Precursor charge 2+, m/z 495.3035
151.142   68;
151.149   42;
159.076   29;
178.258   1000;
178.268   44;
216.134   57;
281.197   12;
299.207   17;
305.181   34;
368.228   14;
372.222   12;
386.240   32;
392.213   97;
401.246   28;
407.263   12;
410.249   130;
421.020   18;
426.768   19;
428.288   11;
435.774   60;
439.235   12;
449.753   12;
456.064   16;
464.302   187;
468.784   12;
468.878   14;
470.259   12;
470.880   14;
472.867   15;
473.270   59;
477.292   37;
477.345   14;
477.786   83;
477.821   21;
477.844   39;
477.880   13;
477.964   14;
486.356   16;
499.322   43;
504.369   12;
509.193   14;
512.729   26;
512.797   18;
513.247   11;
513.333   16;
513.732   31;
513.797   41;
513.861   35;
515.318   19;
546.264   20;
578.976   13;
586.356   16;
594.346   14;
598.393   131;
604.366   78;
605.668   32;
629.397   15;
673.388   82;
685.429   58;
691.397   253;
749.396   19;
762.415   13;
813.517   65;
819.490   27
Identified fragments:
- 305.181: y3
- 392.213: y4
- 604.366: y6
- 691.397: y7
- 819.490: y8
- 410.249: y8++
- 299.207: b3
- 386.240: b4
- 499.322: b5
- 598.393: b6
- 685.429: b7
- 813.517: b8
- 407.263: b8++
- 435.774: b9++
- 159.076: y2-H2O
- 473.270: y5-H2O
- 586.356: y6-H2O
- 673.388: y7-H2O
- 401.246: y8-H2O++
- 281.197: b3-H2O
- 368.228: b4-H2O
- 426.768: b9-H2O++
- 372.222: int. VSKG
- 428.288: int. KSLV
Putative peptide: GLKSLVSKGT - 50%; or GIKSLVSKGT - 50%
Leucine and isoleucine cannot be told apart here.
Neutral mass: 988.592 Da

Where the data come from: This one is from Homo sapiens. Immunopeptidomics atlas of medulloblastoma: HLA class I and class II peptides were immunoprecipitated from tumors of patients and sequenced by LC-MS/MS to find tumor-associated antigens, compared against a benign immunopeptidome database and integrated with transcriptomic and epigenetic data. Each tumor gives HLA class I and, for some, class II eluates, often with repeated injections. Sample details: material: brain tumor tissue; clinical group: medulloblastoma; extract: HLA class I immunoprecipitation (W6/32). The peptides were analyzed without enzymatic digestion. Fragmentation by CID; spectra measured on Orbitrap Fusion Lumos.